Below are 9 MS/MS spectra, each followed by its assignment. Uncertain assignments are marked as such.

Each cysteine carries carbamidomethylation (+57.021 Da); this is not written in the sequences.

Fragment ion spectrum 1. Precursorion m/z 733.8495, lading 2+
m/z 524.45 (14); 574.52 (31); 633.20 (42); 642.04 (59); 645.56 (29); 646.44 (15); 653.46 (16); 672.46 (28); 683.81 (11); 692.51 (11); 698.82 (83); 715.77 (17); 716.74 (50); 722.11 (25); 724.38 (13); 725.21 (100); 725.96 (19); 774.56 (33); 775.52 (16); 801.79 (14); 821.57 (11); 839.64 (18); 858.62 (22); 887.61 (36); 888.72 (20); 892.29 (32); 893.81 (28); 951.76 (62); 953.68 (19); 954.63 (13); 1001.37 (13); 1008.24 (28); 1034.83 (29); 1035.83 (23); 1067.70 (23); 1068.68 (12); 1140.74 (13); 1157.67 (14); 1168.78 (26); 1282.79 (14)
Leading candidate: ALNTNNWEDVYK - 99%
Error: +0.5 ppm; Cleavages seen: 9 of 11; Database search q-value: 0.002; From protein: Glycoside hydrolase family 71 protein (SELMODRAFT_87940, D8R7E7); Observed mass: 1465.684 Da; Residues whose order the peaks leave open: D9-V10, Y11-K12
Fragment ions:
524.45 y4
653.46 y5
839.64 y6
953.68 y7
1067.70 y8
1168.78 y9
1282.79 y10
642.04 y10^2+
698.82 y11^2+
1157.67 b10
821.57 y6-18
1140.74 b10-17
725.21 p-18^2+
954.63 y7 isotope
1068.68 y8 isotope

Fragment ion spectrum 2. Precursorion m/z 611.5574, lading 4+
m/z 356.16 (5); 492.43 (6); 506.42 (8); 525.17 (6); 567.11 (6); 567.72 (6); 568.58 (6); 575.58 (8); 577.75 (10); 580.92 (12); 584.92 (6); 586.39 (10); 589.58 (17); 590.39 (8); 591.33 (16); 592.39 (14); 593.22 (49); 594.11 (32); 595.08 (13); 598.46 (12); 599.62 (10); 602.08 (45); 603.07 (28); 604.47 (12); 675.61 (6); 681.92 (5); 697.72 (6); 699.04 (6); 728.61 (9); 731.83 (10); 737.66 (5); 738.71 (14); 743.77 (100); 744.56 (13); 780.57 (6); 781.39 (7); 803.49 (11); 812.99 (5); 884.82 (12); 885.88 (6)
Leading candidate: TLGTVHKEDFHQPNYAGATIDK at M+1 - 65% / another sequence or form - 35%
Observed mass: 2442.200 Da (M+1 peak)
Fragment ions:
604.47 y6
589.58 y11^2+
731.83 y13^2+
743.77 y20^3+
884.82 b15^2+
586.39 y6-18
591.33 b6-18

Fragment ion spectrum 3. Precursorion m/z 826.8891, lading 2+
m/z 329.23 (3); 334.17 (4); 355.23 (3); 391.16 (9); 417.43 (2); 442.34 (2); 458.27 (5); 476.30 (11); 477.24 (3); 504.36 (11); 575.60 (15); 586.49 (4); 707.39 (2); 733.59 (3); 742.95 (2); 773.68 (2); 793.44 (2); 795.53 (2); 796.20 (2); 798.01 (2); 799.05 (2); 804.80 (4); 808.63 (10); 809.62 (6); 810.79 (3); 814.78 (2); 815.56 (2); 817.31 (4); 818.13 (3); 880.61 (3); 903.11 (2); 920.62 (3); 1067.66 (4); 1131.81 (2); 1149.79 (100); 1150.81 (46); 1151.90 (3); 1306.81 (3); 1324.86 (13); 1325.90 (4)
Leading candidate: DW(diox)GIPGDFFGSLPGR - 85% / another sequence or form - 15%
Error: +0.3 ppm; Cleavages seen: 8 of 14; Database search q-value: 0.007; From protein: thioredoxin-dependent peroxiredoxin (SELMODRAFT_105456, D8RQ35); Observed mass: 1651.764 Da; Residues whose order the peaks leave open: D1-W2, P5-D7, G10-S11, P13-R15
Fragment ions:
329.23 y3
442.34 y4
586.49 y6
733.59 y7
880.61 y8
1149.79 y11
575.60 y11^2+
334.17 b2
391.16 b3
504.36 b4
773.68 b7
920.62 b8
1067.66 b9
1324.86 b12
1306.81 b12-18
476.30 a4
1150.81 y11 isotope
1325.90 b12 isotope

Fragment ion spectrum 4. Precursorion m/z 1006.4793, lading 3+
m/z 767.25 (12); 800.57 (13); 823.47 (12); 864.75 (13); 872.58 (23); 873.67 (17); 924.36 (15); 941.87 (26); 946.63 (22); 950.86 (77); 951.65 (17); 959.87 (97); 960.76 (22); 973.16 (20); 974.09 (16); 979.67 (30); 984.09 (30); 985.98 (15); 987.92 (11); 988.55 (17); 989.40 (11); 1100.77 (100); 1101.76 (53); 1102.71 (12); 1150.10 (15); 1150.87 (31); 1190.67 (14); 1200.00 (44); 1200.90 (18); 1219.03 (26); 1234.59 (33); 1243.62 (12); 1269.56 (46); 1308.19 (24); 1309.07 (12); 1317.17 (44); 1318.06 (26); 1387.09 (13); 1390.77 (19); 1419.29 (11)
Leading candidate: TKPYGPFGTSTSGTSFETAPGNIVSFFGY - 60% / another sequence or form - 40%
Observed mass: 3016.416 Da
Fragment ions:
946.63 y8
1100.77 y10
924.36 b18^2+
959.87 b19^2+
1150.10 b23^2+
1200.00 b24^2+
1190.67 b24-18^2+
1101.76 y10 isotope

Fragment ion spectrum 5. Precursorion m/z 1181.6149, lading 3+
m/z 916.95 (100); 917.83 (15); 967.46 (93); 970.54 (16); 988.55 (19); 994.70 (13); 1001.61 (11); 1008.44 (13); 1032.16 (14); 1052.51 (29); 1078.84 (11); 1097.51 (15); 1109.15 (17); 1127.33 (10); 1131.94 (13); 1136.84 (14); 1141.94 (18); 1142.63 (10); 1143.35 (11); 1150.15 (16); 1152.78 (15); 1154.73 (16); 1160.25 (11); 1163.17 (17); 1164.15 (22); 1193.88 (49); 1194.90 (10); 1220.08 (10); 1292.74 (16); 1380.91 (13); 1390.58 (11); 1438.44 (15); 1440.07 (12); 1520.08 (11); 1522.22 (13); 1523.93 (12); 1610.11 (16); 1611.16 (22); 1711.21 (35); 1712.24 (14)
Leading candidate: TLTSVSDSPSTYSIGITPPSGISVTVNPTSLTFSK at M+1 - 55% / another sequence or form - 45%
Observed mass: 3541.823 Da (M+1 peak)
Fragment ions:
994.70 y9
1380.91 y13
916.95 y18^2+
967.46 y19^2+
1052.51 y21^2+
1440.07 b14
1610.11 b16
1711.21 b17
1522.22 b31-18^2+
1712.24 b17 isotope

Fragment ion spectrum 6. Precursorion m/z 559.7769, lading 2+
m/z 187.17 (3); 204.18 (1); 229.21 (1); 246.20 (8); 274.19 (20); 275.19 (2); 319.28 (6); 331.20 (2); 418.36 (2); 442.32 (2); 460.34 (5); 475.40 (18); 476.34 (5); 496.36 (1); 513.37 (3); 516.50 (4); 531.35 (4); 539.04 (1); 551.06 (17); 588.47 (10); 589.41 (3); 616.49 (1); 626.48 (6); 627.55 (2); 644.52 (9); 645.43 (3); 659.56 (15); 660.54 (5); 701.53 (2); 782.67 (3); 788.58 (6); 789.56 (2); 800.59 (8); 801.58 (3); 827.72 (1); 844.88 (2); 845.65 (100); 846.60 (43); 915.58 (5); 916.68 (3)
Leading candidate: SWGEALGVN(deam)GK - 99%
Error: -1.0 ppm; Cleavages seen: 9 of 10; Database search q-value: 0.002; Observed mass: 1117.539 Da; Residues whose order the peaks leave open: G10-K11
Fragment ions:
319.28 y3
418.36 y4
475.40 y5
588.47 y6
659.56 y7
788.58 y8
845.65 y9
516.50 y10^2+
274.19 b2
460.34 b4
531.35 b5
644.52 b6
701.53 b7
800.59 b8
915.58 b9
187.17 y2-17
442.32 b4-18
513.37 b5-18
626.48 b6-18
782.67 b8-18
246.20 a2
551.06 p-18^2+
476.34 y5 isotope
589.41 y6 isotope
627.55 b6-18 isotope
645.43 b6 isotope
660.54 y7 isotope
789.56 y8 isotope
801.58 b8 isotope
846.60 y9 isotope
916.68 b9 isotope

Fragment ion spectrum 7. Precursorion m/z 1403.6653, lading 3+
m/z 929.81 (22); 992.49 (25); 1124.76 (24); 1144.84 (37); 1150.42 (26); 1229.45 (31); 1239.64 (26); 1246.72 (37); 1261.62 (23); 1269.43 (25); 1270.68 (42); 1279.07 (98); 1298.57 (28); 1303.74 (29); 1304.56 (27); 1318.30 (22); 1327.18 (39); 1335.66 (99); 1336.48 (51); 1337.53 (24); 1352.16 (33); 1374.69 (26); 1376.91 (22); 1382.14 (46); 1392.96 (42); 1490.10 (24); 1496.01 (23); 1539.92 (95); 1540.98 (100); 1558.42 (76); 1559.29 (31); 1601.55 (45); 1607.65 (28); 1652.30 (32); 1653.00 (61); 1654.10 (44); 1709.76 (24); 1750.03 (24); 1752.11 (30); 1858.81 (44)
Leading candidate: LQHDPPAGISGAPQDNNIM(ox)LWNAVIFGPDDTPWDGGTFK at M+1 - 15% / LQHDPPAGISGAPQDNN(deam)IM(ox)LWNAVIFGPDDTPWDGGTFK - 15% / LQHDPPAGISGAPQDN(deam)NIM(ox)LWNAVIFGPDDTPWDGGTFK - 10% / LQHDPPAGISGAPQDNNIM(ox)LWN(deam)AVIFGPDDTPWDGGTFK - 10% / another sequence or form - 50%
Observed mass: 4207.974 Da (M+1 peak)
Fragment ions (top candidate):
1392.96 y13
1539.92 y14
1653.00 y15
1752.11 y16
929.81 b9
1144.84 b12
1229.45 b23^2+
1279.07 b24^2+
1374.69 y13-18
1335.66 y12 or b25^2+
1540.98 y14 isotope
1654.10 y15 isotope

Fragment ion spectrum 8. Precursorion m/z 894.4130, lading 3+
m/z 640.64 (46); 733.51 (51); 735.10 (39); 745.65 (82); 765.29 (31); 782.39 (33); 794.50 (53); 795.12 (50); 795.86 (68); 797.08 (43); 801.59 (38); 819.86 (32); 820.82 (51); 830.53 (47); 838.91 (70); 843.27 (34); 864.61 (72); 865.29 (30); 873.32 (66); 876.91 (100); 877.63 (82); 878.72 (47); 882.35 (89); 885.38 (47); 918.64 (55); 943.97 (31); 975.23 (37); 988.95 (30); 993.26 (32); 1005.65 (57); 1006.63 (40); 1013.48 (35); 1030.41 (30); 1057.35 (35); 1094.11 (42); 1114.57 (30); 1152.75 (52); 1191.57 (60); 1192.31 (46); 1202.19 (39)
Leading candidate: KEWNNENWWLQFSGQENDLSR at M+1 - 50% / KEWN(deam)NENWWLQFSGQENDLSR - 5% / KEWNN(deam)ENWWLQFSGQENDLSR - 5% / another sequence or form - 40%
The 1 Da shift has two readings: isotope or deamidation.
Observed mass: 2680.217 Da (M+1 peak)
Fragment ions (top candidate):
733.51 y6
918.64 y8
1005.65 y9
1152.75 y10
801.59 b6
765.29 b11^2+
882.35 b13^2+
1030.41 b16-18^2+
1006.63 y9 isotope

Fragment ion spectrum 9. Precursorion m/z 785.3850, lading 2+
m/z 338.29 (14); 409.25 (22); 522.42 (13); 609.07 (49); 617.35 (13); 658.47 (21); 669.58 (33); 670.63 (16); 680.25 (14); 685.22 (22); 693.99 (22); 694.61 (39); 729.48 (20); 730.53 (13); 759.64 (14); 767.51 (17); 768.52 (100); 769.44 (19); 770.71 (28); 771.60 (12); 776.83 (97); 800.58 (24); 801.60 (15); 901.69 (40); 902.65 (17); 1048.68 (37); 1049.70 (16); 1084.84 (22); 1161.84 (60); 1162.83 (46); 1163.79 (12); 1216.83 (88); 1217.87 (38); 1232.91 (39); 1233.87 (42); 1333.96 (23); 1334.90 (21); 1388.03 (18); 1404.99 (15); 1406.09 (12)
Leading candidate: YHTDVLATFIATAM(ox) - 99%
Error: +0.6 ppm; Cleavages seen: 8 of 13; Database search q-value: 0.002; From protein: Uncharacterized protein (SELMODRAFT_428388, D8T2M9); Observed mass: 1568.755 Da; Residues whose order the peaks leave open: Y1-L6
Fragment ions:
338.29 y3
409.25 y4
522.42 y5
669.58 y6
770.71 y7
729.48 b6
800.58 b7
901.69 b8
1048.68 b9
1161.84 b10
1232.91 b11
1333.96 b12
1404.99 b13
776.83 p-18^2+
670.63 y6 isotope
771.60 y7 isotope
801.60 b7 isotope
902.65 b8 isotope
1049.70 b9 isotope
1162.83 b10 isotope
1334.90 b12 isotope
1406.09 b13 isotope

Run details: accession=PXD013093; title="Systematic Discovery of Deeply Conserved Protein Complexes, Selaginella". Sampled organism(s): Selaginella moellendorffii. Digestion of the proteins employed trypsin. What were the spectra measured on? Orbitrap Fusion Lumos. MS2 resolution: low (0.5 m/z tolerance).